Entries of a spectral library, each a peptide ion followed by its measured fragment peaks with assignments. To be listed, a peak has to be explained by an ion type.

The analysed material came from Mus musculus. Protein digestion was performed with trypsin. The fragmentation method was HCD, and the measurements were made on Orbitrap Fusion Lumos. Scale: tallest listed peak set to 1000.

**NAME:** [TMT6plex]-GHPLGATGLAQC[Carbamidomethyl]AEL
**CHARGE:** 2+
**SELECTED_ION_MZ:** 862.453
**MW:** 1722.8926
133.0428 [64] <immonium C(cam)>,
200.1027 [77] <int AQ>,
201.0866 [68] <int AE>,
204.0798 [114] <int C[Carbamidomethyl]A-CO>,
230.1698 [57] <intact tag>,
232.0746 [162] <int C[Carbamidomethyl]A>,
243.1335 [140] <y2-H2O>,
272.1603 [36] <int TGL>,
287.1346 [37] <int GATG>,
287.1915 [136] <b1>,
289.0962 [49] <int QC[Carbamidomethyl]>,
343.1067 [106] <int C[Carbamidomethyl]AE-H2O>,
360.1334 [83] <int AQC[Carbamidomethyl]>,
361.1174 [168] <int C[Carbamidomethyl]AE>,
396.2553 [283] <a2>,
423.2452 [298] <b7-H2O²⁺>,
424.2503 [1000] <b2>,
432.2502 [109] <b7²⁺>,
451.7558 [674] <b8-H2O²⁺>,
460.7610 [996] <b8²⁺>,
497.2717 [56] <int PLGATG>,
508.2984 [37] <b9-H2O²⁺>,
517.3030 [367] <b9²⁺>,
521.3030 [92] <b3>,
543.8163 [42] <b10-H2O²⁺>,
552.8217 [295] <b10²⁺>,
602.2602 [42] <y5-H2O>,
606.3923 [144] <a4>,
616.8508 [86] <b11²⁺>,
634.3868 [337] <b4>,
691.4085 [260] <b5>,
734.4507 [158] <a6>,
762.4453 [334] <b6>,
845.4827 [86] <b7-H2O>,
892.5193 [35] <a8>,
902.5037 [81] <b8-H2O>,
920.5142 [474] <b8>,
1005.6030 [330] <a9>,
1033.5979 [458] <b9>,
1076.6412 [83] <a10>,
1104.6349 [433] <b10>,
1232.6940 [152] <b11>
END
Assignment confidence: 0.99

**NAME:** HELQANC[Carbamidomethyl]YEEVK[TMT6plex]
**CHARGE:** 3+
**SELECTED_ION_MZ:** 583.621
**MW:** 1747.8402
133.0429 [154] <immonium C(cam)>,
136.0756 [695] <immonium Y>,
186.0871 [73] <int AN>,
230.1700 [242] <intact tag>,
231.0975 [29] <int EE-CO>,
239.1137 [75] <a2>,
241.0817 [46] <int EE-H2O>,
242.1498 [34] <int LQ>,
249.0981 [48] <b2-H2O>,
254.6296 [27] <b4²⁺>,
259.0925 [31] <int EE>,
265.1182 [58] <int YE-CO>,
267.1087 [283] <b2>,
293.1133 [41] <int YE>,
347.1695 [46] <b6²⁺>,
362.1823 [193] <b3-H2O>,
376.2757 [1000] <y1>,
380.1929 [126] <b3>,
427.1849 [109] <b7²⁺>,
453.1431 [31] <int C[Carbamidomethyl]YE>,
475.3442 [565] <y2>,
480.2566 [43] <a4>,
508.2515 [310] <b4>,
551.2939 [50] <a5>,
562.2618 [29] <b5-NH3>,
579.2887 [210] <b5>,
586.3762 [119] <y3-H2O>,
604.3868 [523] <y3>,
676.3058 [37] <b6-NH3>,
693.3314 [232] <b6>,
715.4185 [160] <y4-H2O>,
733.4293 [419] <y4>,
825.3663 [37] <a7>,
853.3615 [139] <b7>,
854.3637 [146] <b7 isotope>,
896.4918 [92] <y5>,
1016.4252 [33] <b8>
END
Assignment confidence: 0.99

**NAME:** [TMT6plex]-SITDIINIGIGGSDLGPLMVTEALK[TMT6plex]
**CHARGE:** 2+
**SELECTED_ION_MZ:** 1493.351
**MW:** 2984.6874
230.1700 [285] <intact tag>,
317.2024 [92] <b1>,
376.2758 [203] <y1>,
430.2867 [111] <b2>,
489.3596 [118] <y2>,
560.3981 [98] <y3>,
646.3611 [1000] <b4>,
689.4379 [59] <y4>,
731.4537 [67] <a5>,
759.4453 [357] <b5>,
790.4865 [184] <y5>,
872.5290 [210] <b6>,
889.5534 [85] <y6>,
986.5730 [305] <b7>,
1099.6536 [88] <b8>,
1156.6769 [85] <b9>,
1230.7292 [89] <y9>,
1269.7592 [60] <b10>,
1287.7535 [56] <y10>,
1288.7572 [57] <y10 isotope>
END
Assignment confidence: 0.99